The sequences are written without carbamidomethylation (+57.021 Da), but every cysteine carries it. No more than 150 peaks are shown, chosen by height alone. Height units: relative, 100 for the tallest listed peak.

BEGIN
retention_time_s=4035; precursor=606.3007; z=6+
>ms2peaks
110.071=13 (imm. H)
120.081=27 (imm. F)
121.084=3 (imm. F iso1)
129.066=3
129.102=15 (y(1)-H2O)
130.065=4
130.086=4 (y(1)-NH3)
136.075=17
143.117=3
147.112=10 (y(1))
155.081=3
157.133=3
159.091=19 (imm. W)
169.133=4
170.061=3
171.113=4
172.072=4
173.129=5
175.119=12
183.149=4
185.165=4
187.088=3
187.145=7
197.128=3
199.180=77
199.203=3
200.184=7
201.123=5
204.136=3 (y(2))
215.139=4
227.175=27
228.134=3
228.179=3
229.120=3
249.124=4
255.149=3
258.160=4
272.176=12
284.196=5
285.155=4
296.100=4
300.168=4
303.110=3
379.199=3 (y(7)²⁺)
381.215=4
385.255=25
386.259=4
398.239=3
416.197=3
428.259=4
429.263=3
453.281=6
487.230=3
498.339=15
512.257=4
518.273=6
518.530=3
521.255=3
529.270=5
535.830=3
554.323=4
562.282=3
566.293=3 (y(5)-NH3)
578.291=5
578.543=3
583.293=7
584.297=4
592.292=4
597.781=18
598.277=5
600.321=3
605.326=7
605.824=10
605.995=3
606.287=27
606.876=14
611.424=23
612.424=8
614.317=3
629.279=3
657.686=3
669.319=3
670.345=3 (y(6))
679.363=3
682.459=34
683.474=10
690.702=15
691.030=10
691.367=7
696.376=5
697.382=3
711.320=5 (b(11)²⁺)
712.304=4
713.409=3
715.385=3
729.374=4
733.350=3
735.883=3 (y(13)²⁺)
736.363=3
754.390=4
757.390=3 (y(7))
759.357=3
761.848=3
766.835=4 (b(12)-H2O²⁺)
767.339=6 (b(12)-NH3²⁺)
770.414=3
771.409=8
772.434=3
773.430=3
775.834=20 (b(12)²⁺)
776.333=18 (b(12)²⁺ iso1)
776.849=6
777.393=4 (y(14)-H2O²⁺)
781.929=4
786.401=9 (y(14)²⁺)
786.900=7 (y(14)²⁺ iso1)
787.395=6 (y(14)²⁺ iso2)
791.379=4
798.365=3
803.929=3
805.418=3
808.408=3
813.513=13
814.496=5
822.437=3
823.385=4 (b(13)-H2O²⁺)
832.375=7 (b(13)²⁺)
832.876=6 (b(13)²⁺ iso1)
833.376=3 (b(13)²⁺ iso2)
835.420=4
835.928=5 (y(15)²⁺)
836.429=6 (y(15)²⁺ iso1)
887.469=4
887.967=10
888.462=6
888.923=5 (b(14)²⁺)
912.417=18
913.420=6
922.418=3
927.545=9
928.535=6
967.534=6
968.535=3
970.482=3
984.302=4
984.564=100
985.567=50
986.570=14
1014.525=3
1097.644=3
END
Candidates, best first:
  EQHQFHRDVEDEILWVTERLPM[Oxidation]ASSLEHGK	90%
Mods: oxidation on M22; Calculated mass: 3631.7478 Da; Mass error: +3.5 ppm; Intensity explained: 19%; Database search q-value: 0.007; Source protein: Spectrin beta chain (Sptbn2, Q68FG2); Neutral mass: 3631.761 Da
Likely interfering peptide: LIGNMALLPIR (2+, m/z 605.87): y(1) 175.12, b(2) 227.18, b(3) 284.20, y(3) 385.26, b(4) 398.24, y(4) 498.34, b(6) 600.32, y(5) 611.42, b(7) 713.41, y(8) 927.55, y(9) 984.56

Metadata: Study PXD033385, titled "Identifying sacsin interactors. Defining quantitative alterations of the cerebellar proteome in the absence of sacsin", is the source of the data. Organisms in this study: Homo sapiens and Mus musculus. Experimental condition: strain: C57BL/6; material: cerebellum; genotype: wild type; extract: whole tissue lysate (8 M urea); method: Orbitrap Exploris 480. Protease for the digest: trypsin. Fragmentation was done with HCD.